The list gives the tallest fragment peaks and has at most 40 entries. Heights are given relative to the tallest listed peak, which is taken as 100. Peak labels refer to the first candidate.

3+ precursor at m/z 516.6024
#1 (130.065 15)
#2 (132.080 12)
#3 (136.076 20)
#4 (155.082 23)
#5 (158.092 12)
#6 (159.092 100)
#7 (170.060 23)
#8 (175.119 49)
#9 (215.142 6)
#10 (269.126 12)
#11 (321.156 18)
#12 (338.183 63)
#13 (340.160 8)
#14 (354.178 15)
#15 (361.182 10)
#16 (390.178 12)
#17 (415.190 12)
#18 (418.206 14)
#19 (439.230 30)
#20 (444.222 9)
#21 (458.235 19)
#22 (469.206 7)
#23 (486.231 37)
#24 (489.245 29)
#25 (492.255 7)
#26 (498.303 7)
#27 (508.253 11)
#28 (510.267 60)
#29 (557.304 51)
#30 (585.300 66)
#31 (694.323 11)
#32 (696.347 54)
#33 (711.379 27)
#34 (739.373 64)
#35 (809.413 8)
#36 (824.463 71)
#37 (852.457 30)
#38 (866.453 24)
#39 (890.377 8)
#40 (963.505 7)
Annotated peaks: 136.076: imm. Y | 155.082: int PG | 158.092: y1-17 | 159.092: imm. W | 175.119: y1 | 269.126: b2-17 | 321.156: y2-17 | 338.183: y2 | 340.160: y5-17^2 | 361.182: b7-18^2 | 415.190: b3 | 439.230: y3 | 458.235: a4 | 469.206: b4-17 | 486.231: b4 | 492.255: y4-18 | 510.267: y4 | 557.304: a5 | 585.300: b5 | 696.347: y5 | 711.379: a7 | 739.373: b7 | 824.463: a8 | 852.457: b8 | 866.453: y7 | 963.505: y8
Peptide: EREAVPGLWATYR
Match probability: 99%
Modifications: none
Elemental formula: C70H106N20O20
Calculated mass: 1546.7892 Da
Mass error: -2.5 ppm
Cleavages seen: 10 of 12
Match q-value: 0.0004
From protein: NUDIX domain-containing protein (JK351_12485, A0A8T5C3S2)
Position in protein: 115-127
Observed mass: 1546.785 Da

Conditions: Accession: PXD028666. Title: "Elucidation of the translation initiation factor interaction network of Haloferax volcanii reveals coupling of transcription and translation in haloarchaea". The sample under study is from Haloferax volcanii. Nickel-chelating Sepharose affinity eluates dialyzed, trypsin digested, C18 desalted; nanoLC on 50 cm C18 column, Orbitrap Velos Pro, data-dependent CID or HCD MS/MS; Proteome Discoverer SEQUEST search. Sample conditions: material: cytoplasmic extract, nickel affinity eluate; extract: His6-tag co-affinity isolation, tryptic digest. Protease: trypsin. Precursors were fragmented using HCD; instrument: LTQ Orbitrap Velos.